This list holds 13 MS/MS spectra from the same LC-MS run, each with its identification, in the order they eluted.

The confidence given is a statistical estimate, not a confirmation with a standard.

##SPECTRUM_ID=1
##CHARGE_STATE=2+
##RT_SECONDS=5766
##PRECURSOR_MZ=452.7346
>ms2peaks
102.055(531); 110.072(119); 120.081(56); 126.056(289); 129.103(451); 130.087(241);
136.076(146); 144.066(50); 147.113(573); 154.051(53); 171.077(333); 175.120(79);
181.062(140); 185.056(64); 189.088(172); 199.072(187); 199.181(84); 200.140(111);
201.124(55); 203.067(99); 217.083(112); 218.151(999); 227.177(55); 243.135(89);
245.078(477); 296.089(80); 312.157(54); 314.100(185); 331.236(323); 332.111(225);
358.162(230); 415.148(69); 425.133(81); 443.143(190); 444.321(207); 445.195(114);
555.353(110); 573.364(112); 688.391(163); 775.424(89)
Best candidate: ESDELIAK - 99%
PTMs: none | Calculated monoisotopic mass: 903.4549 Da | Mass error: -0.3 ppm | Bonds covered: 7 of 7 | Residues whose order the peaks leave open: none
Assignments: {"y1": 147.113, "y2": 218.151, "y3": 331.236, "y4": 444.321, "y5": 573.364, "y6": 688.391, "y7": 775.424, "b2": 217.083, "b3": 332.111, "y1-H2O": 129.103, "y1-NH3": 130.087, "y2-H2O": 200.140, "y2-NH3": 201.124, "y5-H2O": 555.353, "b2-H2O": 199.072, "b3-H2O": 314.100, "b4-H2O": 443.143, "a1": 102.055, "a2": 189.088, "int. SD-H2O": 185.056, "int. LI-CO": 199.181, "int. SD": 203.067, "int. LI": 227.177, "int. EL": 243.135, "int. DE": 245.078, "int. DEL": 358.162, "int. SDEL": 445.195}

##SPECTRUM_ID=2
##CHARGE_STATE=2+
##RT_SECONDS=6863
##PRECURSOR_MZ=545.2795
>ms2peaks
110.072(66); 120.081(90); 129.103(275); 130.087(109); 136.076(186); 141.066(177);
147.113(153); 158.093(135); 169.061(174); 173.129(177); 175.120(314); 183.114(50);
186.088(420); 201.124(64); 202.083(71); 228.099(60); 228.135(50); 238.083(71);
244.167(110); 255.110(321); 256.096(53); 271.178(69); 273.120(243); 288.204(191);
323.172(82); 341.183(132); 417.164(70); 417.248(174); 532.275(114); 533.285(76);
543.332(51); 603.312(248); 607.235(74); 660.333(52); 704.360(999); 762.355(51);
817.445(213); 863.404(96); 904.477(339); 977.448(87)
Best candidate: ANSITADEIR - 99%
PTMs: none | Calculated monoisotopic mass: 1088.5462 Da | Mass error: -1.6 ppm | Bonds covered: 8 of 9 | Residues whose order the peaks leave open: A1-N2
Assignments: {"y1": 175.120, "y2": 288.204, "y3": 417.248, "y4": 532.275, "y5": 603.312, "y6": 704.360, "y7": 817.445, "y8": 904.477, "b2": 186.088, "b3": 273.120, "y2-NH3": 271.178, "b2-NH3": 169.061, "b3-H2O": 255.110, "b3-NH3": 256.096, "a2": 158.093, "int. SI-CO": 173.129, "int. SI-H2O": 183.114, "int. SI": 201.124, "int. NS": 202.083, "int. TADE": 417.164}

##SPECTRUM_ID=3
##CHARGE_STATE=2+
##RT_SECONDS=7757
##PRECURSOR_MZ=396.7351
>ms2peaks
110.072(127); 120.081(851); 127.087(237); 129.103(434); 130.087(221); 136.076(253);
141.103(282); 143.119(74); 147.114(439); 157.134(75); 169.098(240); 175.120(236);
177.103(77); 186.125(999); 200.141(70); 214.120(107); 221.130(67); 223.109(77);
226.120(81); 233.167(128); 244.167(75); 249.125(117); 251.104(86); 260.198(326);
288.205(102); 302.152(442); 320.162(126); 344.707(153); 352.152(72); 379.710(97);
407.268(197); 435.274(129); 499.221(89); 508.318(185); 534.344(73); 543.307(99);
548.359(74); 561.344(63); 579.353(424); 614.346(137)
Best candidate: NVATFIK - 98%
PTMs: none | Calculated monoisotopic mass: 791.4541 Da | Mass error: +1.9 ppm | Bonds covered: 5 of 6 | Residues whose order the peaks leave open: N1-V2
Assignments: {"y1": 147.114, "y2": 260.198, "y3": 407.268, "y4": 508.318, "y5": 579.353, "b2": 214.120, "y1-H2O": 129.103, "y1-NH3": 130.087, "y5-H2O": 561.344, "a2": 186.125, "int. TF-CO": 221.130, "int. TF": 249.125, "int. ATF-H2O": 302.152, "int. ATF": 320.162, "imm. F": 120.081}

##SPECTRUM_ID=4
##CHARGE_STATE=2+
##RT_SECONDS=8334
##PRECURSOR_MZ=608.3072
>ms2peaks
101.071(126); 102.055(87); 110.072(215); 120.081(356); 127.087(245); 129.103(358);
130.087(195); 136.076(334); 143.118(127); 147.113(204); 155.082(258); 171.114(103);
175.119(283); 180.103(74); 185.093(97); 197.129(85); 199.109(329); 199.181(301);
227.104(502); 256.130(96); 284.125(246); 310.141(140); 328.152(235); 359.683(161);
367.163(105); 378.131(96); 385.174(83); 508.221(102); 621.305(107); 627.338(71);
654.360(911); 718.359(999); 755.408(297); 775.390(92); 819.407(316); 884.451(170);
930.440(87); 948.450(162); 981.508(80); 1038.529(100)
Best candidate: LGPETPLAM(+15.99)DR - 99%
PTMs: oxidation on M9 | Calculated monoisotopic mass: 1214.5965 Da | Mass error: +2.7 ppm | Bonds covered: 7 of 10 | Residues whose order the peaks leave open: L1-G2, A8-D10
Assignments: {"y1": 175.119, "y4": 508.221, "y5": 621.305, "y6": 718.359, "y6^2": 359.683, "y7": 819.407, "y8": 948.450, "b2": 171.114, "y6-CH4SO": 654.360, "y7-CH4SO": 755.408, "y8-CH4SO": 884.451, "y8-H2O": 930.440, "y9-CH4SO": 981.508, "y10-CH4SO": 1038.529, "a2": 143.118, "int. GPE": 284.125, "int. PET-H2O": 310.141, "int. PET": 328.152, "int. GPET": 385.174, "imm. E": 102.055}

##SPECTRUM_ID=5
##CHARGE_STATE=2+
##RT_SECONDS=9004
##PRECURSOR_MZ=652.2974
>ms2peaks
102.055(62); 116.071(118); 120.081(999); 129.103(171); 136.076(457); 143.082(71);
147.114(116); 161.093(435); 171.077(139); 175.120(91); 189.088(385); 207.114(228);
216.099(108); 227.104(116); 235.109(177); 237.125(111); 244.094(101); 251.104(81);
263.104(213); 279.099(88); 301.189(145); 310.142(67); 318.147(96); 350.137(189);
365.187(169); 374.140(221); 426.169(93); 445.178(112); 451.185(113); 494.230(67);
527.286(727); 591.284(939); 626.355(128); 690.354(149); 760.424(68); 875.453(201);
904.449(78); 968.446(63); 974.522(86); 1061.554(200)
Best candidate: TSFDYVPEM(+15.99)AK - 99%
PTMs: oxidation on M9 | Calculated monoisotopic mass: 1302.5802 Da | Mass error: +0.0 ppm | Bonds covered: 8 of 10 | Residues whose order the peaks leave open: T1-S2, M9-A10
Assignments: {"y1": 147.114, "y3": 365.187, "y4": 494.230, "y5": 591.284, "y6": 690.354, "y8": 968.446, "b2": 189.088, "b4": 451.185, "y1-H2O": 129.103, "y3-CH4SO": 301.189, "y5-CH4SO": 527.286, "y6-CH4SO": 626.355, "y8-CH4SO": 904.449, "b2-H2O": 171.077, "b3-H2O": 318.147, "a2": 161.093, "int. SF-CO": 207.114, "int. PE": 227.104, "int. SF": 235.109, "int. DY-CO": 251.104, "int. FD": 263.104, "int. DY": 279.099, "int. SFD": 350.137, "int. PEM(+15.99)": 374.140, "int. FDY": 426.169, "int. PEM(+15.99)A": 445.178, "imm. E": 102.055, "imm. F": 120.081, "imm. Y": 136.076}

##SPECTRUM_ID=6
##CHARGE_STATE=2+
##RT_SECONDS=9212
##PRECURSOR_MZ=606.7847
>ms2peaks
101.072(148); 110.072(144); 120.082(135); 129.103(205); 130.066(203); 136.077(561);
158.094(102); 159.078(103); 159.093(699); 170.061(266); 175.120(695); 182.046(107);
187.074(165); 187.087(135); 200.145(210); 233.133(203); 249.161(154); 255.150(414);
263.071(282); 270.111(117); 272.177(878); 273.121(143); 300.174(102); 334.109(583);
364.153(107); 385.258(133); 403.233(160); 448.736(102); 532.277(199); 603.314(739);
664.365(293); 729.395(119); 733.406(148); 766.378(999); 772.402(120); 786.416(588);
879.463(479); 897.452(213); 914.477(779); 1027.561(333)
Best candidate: ADM(+15.99)LYAEIDR - 99%
PTMs: oxidation on M3 | Calculated monoisotopic mass: 1211.5492 Da | Mass error: +4.6 ppm | Bonds covered: 7 of 9 | Residues whose order the peaks leave open: A1-D2, I8-D9
Assignments: {"y1": 175.120, "y3": 403.233, "y4": 532.277, "y5": 603.314, "y6": 766.378, "y7": 879.463, "b2": 187.074, "b3": 334.109, "y1-NH3": 158.094, "y2-NH3": 273.121, "b3-CH4SO": 270.111, "a2": 159.078, "int. DM(+15.99)": 263.071, "int. YAE": 364.153, "imm. Y": 136.077}

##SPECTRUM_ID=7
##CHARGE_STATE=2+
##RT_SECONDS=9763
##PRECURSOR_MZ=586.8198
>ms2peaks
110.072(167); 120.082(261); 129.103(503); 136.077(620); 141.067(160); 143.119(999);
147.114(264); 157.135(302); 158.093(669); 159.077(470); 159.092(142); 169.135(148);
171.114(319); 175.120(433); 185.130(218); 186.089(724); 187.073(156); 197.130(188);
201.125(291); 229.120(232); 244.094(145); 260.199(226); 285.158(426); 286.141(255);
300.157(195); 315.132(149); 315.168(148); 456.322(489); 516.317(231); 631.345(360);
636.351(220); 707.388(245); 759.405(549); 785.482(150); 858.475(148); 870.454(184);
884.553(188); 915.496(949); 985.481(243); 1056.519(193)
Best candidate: TGVGVQDVLER - 99%
PTMs: none | Calculated monoisotopic mass: 1171.6197 Da | Mass error: +4.6 ppm | Bonds covered: 7 of 10 | Residues whose order the peaks leave open: T1-G2, V8-E10
Assignments: {"y1": 175.120, "y4": 516.317, "y5": 631.345, "y6": 759.405, "y7": 858.475, "y8": 915.496, "b2": 159.077, "b4": 315.168, "y1-NH3": 158.093, "b2-H2O": 141.067, "int. GVQ": 285.158}

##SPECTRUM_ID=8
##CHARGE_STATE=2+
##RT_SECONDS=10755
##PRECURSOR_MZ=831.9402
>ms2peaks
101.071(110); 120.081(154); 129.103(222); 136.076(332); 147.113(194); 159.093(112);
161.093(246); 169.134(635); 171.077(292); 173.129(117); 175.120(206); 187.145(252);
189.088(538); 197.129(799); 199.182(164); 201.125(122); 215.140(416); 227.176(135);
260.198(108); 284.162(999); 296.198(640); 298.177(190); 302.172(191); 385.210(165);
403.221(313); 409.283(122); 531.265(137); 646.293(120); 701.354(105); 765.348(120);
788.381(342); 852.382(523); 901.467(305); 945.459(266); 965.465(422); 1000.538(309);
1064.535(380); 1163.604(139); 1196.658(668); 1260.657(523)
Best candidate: STLTPVVISNM(+15.99)DEIK - 99%
PTMs: oxidation on M11 | Calculated monoisotopic mass: 1661.8546 Da | Mass error: +6.8 ppm | Bonds covered: 10 of 14 | Residues whose order the peaks leave open: S1-T2, N10-E13
Assignments: {"y1": 147.113, "y2": 260.198, "y6": 765.348, "y7": 852.382, "y8": 965.465, "y9": 1064.535, "y10": 1163.604, "y11": 1260.657, "b2": 189.088, "b3": 302.172, "b4": 403.221, "y1-H2O": 129.103, "y6-CH4SO": 701.354, "y7-CH4SO": 788.381, "y8-CH4SO": 901.467, "y9-CH4SO": 1000.538, "y11-CH4SO": 1196.658, "b2-H2O": 171.077, "b3-H2O": 284.162, "b4-H2O": 385.210, "a2": 161.093, "int. PV-CO": 169.134, "int. IS-CO": 173.129, "int. TL-CO": 187.145, "int. PV": 197.129, "int. IS": 201.125, "int. TL": 215.140, "int. PVV": 296.198, "int. TPV": 298.177, "int. PVVI": 409.283}

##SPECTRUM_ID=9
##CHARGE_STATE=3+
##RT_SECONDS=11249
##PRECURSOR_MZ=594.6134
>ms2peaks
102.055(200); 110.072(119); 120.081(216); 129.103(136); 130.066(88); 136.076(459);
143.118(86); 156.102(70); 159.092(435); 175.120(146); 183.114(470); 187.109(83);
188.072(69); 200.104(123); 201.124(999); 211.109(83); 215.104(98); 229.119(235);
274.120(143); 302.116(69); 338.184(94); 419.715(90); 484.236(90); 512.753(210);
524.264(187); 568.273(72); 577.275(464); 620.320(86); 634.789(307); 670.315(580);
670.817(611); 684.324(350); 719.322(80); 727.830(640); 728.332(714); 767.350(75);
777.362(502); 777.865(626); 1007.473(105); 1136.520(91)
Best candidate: EVVDWETRNEYRW - 99%
PTMs: none | Calculated monoisotopic mass: 1780.8169 Da | Mass error: +0.8 ppm | Bonds covered: 7 of 12 | Residues whose order the peaks leave open: E1-V2, T7-R8, N9-E10, Y11-W13
Assignments: {"y3": 524.264, "y5": 767.350, "y7^2": 512.753, "y8^2": 577.275, "y9^2": 670.315, "y10^2": 727.830, "y11^2": 777.362, "b2": 229.119, "y7-NH3": 1007.473, "y8-NH3": 1136.520, "y8-H2O^2": 568.273, "y10-NH3^2": 719.322, "b2-H2O": 211.109, "a1": 102.055, "a2": 201.124, "int. VD-CO": 187.109, "int. VD": 215.104, "int. DW-CO": 274.120, "int. DW": 302.116, "imm. Y": 136.076, "imm. W": 159.092, "y9^2 isotope": 670.817, "y10^2 isotope": 728.332, "y11^2 isotope": 777.865}

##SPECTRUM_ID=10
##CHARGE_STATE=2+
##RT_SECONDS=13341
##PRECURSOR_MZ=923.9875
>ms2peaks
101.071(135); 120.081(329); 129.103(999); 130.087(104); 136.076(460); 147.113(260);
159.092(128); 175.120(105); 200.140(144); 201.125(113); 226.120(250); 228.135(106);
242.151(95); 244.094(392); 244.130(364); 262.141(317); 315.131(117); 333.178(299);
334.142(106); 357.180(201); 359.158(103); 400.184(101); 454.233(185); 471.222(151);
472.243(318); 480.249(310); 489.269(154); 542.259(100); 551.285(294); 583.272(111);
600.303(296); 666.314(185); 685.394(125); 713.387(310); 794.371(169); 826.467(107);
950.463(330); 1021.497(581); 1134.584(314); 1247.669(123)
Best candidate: LDKDQLIAGVQDAFADK - 99%
PTMs: none | Calculated monoisotopic mass: 1845.9472 Da | Mass error: +7.1 ppm | Bonds covered: 12 of 16 | Residues whose order the peaks leave open: L1-D4, G9-V10
Assignments: {"y1": 147.113, "y2": 262.141, "y3": 333.178, "y4": 480.249, "y5": 551.285, "y6": 666.314, "y7": 794.371, "y9": 950.463, "y10": 1021.497, "y11": 1134.584, "y12": 1247.669, "b4": 472.243, "b5": 600.303, "b6": 713.387, "b7": 826.467, "y1-H2O": 129.103, "y1-NH3": 130.087, "y2-H2O": 244.130, "b4-H2O": 454.233, "b5-NH3": 583.272, "a2": 201.125, "a6": 685.394, "int. VQ-CO": 200.140, "int. VQ": 228.135, "int. QL": 242.151, "int. DQ": 244.094, "int. QDA": 315.131, "int. DAF": 334.142, "int. DQL": 357.180, "int. DKD": 359.158, "int. GVQD": 400.184, "imm. Q": 101.071, "imm. F": 120.081}

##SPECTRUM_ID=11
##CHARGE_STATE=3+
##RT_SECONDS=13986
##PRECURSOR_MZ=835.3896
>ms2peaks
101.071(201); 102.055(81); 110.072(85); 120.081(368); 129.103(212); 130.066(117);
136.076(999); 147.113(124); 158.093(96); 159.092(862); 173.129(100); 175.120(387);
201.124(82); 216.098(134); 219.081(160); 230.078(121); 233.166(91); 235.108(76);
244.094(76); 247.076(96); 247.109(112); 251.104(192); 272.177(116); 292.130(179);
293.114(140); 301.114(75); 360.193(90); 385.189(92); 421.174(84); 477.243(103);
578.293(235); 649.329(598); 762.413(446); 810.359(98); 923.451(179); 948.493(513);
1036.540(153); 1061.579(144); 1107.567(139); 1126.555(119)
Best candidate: GAYEMAYSQQENALWLATSQSR - 90%
PTMs: none | Calculated monoisotopic mass: 2503.1438 Da | Mass error: +1.3 ppm | Bonds covered: 9 of 21 | Residues whose order the peaks leave open: G1-Y3, M5-A13, S19-S21
Assignments: {"y1": 175.120, "y4": 477.243, "y5": 578.293, "y6": 649.329, "y7": 762.413, "y8": 948.493, "y9": 1061.579, "b3": 292.130, "b4": 421.174, "y1-NH3": 158.093, "a2": 101.071, "int. SQ": 216.098, "int. AY": 235.108, "int. EN": 244.094, "int. YS": 251.104, "int. YE": 293.114, "imm. E": 102.055, "imm. Y": 136.076, "imm. W": 159.092}

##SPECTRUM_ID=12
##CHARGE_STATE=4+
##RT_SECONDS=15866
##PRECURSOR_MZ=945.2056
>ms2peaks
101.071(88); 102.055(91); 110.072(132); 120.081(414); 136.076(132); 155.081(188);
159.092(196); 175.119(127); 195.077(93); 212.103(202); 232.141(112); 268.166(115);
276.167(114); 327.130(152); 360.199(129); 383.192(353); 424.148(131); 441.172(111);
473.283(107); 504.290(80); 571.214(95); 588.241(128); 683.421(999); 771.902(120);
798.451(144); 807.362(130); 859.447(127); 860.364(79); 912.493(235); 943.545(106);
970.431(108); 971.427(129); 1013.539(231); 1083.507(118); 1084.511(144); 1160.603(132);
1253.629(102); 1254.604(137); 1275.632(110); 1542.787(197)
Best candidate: NPDNFFAENEQAAFHPGHIVPGLDFTNDPLLQGR - 90%
PTMs: none | Calculated monoisotopic mass: 3776.7972 Da | Mass error: -1.0 ppm | Bonds covered: 15 of 33 | Residues whose order the peaks leave open: N1-P2, F6-V20, P21-L23, P29-L30
Assignments: {"y1": 175.119, "y2": 232.141, "y3": 360.199, "y4": 473.283, "y6": 683.421, "y7": 798.451, "y8": 912.493, "y9": 1013.539, "y10": 1160.603, "y11": 1275.632, "y14": 1542.787, "y14^2": 771.902, "b2": 212.103, "b3": 327.130, "b4": 441.172, "b5": 588.241, "b2-NH3": 195.077, "b4-NH3": 424.148, "b5-NH3": 571.214, "int. PG": 155.081, "int. PGL": 268.166, "int. PGLD": 383.192, "int. PGHIV": 504.290, "imm. Q": 101.071, "imm. E": 102.055, "imm. H": 110.072, "imm. F": 120.081}

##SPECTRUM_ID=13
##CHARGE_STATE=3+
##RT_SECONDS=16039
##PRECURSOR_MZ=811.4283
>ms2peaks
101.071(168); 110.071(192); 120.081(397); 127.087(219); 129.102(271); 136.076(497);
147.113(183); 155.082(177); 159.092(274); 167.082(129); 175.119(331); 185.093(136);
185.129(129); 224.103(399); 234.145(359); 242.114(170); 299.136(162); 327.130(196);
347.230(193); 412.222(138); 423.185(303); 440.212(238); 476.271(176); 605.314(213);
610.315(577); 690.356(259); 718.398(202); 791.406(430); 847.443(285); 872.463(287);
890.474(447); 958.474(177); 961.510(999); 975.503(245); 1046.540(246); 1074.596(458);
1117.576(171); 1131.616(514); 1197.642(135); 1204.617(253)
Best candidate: (-17.03)-QSGAIIHTVALGPSAAQELEELSK - 99%
PTMs: cyclisation to pyroglutamate on the N-terminus | Calculated monoisotopic mass: 2431.2595 Da | Mass error: +1.5 ppm | Bonds covered: 19 of 23 | Residues whose order the peaks leave open: Q1-A4, I6-H7
Assignments: {"y1": 147.113, "y2": 234.145, "y3": 347.230, "y4": 476.271, "y5": 605.314, "y6": 718.398, "y7": 847.443, "y8": 975.503, "y9": 1046.540, "y10": 1117.576, "y11": 1204.617, "b4": 327.130, "b5": 440.212, "b7": 690.356, "b8": 791.406, "b9": 890.474, "b10": 961.510, "b11": 1074.596, "b12": 1131.616, "y1-H2O": 129.102, "y8-NH3": 958.474, "b5-NH3": 423.185, "b9-H2O": 872.463, "a4": 299.136, "a5": 412.222, "int. GP-CO": 127.087, "int. GP": 155.082, "int. PS-H2O": 167.082, "int. PS": 185.093, "int. AI": 185.129, "int. GPS-H2O": 224.103, "int. GPS": 242.114, "imm. Q": 101.071, "imm. H": 110.071}

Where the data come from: Sample details: organism: human gut metagenome; material: feces; clinical group: healthy. The digestion used trypsin. Fragment spectra were generated by HCD and measured on orbitrap.